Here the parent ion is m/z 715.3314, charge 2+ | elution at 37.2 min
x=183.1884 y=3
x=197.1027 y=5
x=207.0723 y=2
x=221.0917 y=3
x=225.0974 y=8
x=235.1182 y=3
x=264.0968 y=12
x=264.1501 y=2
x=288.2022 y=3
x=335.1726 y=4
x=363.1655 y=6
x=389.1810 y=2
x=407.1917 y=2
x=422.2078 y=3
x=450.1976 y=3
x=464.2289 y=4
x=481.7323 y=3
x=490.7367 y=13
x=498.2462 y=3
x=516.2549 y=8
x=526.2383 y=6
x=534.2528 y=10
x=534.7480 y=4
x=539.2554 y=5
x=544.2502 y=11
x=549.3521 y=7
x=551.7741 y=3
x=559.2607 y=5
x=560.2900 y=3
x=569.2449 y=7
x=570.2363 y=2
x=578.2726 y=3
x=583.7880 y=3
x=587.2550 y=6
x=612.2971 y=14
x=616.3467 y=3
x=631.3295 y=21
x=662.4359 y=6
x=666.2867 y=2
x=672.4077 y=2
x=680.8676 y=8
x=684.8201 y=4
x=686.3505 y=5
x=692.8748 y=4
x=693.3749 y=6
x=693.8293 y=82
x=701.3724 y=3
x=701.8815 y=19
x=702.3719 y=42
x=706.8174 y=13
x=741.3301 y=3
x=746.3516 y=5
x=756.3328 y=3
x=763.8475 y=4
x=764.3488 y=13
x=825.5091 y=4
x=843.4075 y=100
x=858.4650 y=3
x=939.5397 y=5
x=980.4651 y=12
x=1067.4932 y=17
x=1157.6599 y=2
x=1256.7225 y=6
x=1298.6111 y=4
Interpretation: [Carbamyl]-YGVSHPDAGAAWR, 99%
Mods: carbamylation on the N-terminus
Elemental formula: C63H88N20O19
Error: -3.6 ppm
Matched intensity: 47%
From protein: Alpha-N-acetylglucosaminidase (NAGLU, P54802)
Neutral mass: 1428.648 Da
Residues the ladder does not order: G9-R13
Identified fragments:
  560.2900 y5
  631.3295 y6 +A
  746.3516 y7 +D
  843.4075 y8 +P
  422.2078 y8^2
  980.4651 y9 +H
  490.7367 y9^2
  1067.4932 y10 +S
  534.2528 y10^2
  583.7880 y11^2 +V
  612.2971 y12^2 +G
  264.0968 b2 +[Carbamyl]-YG
  363.1655 b3 +V
  450.1976 b4 +S
  587.2550 b5 +H
  481.7323 y9-H2O^2
  569.2449 b5-H2O
  335.1726 a3
  559.2607 a5
  706.8174 parent-NH3^2
  197.1027 internal-SH-CO
  225.0974 internal-SH
  235.1182 internal-HP

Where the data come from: The sample is from Homo sapiens. Sample details: strain: BT-474; material: cultured breast cancer cells; extract: full proteome, hydrophilic strong anion exchange fractionation; fraction: 13. Digestion protease: trypsin. MS2 fragmentation method: HCD.